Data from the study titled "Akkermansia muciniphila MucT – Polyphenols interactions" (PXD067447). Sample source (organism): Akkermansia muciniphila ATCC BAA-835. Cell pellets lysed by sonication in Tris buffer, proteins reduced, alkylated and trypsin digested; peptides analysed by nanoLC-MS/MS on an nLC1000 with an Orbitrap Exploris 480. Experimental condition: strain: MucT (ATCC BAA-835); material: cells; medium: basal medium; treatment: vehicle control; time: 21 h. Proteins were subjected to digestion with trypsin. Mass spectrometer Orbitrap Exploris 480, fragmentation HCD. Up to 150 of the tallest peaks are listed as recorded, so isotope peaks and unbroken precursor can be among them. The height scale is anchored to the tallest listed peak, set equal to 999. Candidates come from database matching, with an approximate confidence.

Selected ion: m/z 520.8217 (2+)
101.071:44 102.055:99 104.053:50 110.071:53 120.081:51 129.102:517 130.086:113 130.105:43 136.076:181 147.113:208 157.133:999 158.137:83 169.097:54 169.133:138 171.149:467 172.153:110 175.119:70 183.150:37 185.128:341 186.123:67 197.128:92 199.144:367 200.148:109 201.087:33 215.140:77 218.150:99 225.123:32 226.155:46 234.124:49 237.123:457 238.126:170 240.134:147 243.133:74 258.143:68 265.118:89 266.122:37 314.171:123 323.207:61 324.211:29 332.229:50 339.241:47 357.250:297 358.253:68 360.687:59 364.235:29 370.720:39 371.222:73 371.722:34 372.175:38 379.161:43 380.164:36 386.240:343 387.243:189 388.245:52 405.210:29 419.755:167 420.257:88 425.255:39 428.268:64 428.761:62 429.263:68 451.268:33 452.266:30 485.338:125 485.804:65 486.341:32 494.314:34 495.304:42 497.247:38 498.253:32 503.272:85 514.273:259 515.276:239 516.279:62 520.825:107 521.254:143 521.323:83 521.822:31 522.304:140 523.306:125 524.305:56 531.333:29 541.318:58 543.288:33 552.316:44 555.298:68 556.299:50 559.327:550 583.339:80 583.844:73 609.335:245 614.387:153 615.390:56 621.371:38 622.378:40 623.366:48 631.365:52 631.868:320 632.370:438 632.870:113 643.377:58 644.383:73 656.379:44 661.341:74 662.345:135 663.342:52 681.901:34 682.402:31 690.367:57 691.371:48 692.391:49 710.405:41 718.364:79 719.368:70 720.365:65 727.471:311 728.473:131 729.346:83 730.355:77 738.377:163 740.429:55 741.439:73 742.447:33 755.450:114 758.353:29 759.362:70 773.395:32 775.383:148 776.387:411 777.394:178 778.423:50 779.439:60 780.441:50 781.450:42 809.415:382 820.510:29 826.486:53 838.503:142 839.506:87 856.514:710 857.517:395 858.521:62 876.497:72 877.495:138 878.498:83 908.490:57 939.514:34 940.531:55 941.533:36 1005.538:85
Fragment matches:
  147.113 y1 +K
  357.250 y3 +PI
  614.387 y5 +EK
  727.471 y6 +L
  364.235 y6++
  856.514 y7 +E
  428.761 y7++
  185.128 b2 +AI
  314.171 b3 +E
  129.102 y1-H2O
  130.086 y1-NH3
  339.241 y3-H2O
  838.503 y7-H2O
  419.755 y7-H2O++
  877.495 b8-NH3
  157.133 a2
  520.825 prec++
  372.175 int ELE
  102.055 immonium E
  130.105 y1-H2O iso1
  158.137 a2 iso1
  358.253 y3 iso1
  420.257 y7-H2O++ iso1
  429.263 y7++ iso1
  521.323 prec++ iso1
  521.822 prec++ iso2
  615.390 y5 iso1
  728.473 y6 iso1
  839.506 y7-H2O iso1
  857.517 y7 iso1
  858.521 y7 iso2
  878.498 b8-NH3 iso1
Peptide call: AIELEKPIK
Match probability: 0.99
Formula: C48H85N11O14
Precursor mass error: +1.1 ppm
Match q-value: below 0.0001
From protein: Large ribosomal subunit protein bL9 (rplI, B2URE5)
Species: Akkermansia muciniphila
Observed mass: 1039.629 Da
Apparently also in the isolation window: TYNFPQNR (2+), giving y1 175.119, b2 265.118, b3 379.161, y4 514.273, y5 661.341, y6 775.383